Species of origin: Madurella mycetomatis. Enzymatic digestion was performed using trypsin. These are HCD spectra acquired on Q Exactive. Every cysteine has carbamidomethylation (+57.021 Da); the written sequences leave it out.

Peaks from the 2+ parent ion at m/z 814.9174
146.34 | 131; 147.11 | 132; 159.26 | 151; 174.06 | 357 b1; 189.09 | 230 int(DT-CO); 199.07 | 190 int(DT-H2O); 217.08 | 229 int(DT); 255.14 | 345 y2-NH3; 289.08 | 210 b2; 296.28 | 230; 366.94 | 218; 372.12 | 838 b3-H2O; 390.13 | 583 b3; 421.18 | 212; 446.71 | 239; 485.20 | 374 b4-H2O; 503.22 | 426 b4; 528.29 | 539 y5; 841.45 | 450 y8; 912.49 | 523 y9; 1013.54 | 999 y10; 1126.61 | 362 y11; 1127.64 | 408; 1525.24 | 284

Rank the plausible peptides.
[Acetyl]-MDTLLTAEIAANAPR [99%]

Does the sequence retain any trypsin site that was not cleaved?
None present.

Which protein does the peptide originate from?
6-phosphofructo-2-kinase domain-containing protein (MMYC01_203643, A0A175W5B8), residues 1 to 15.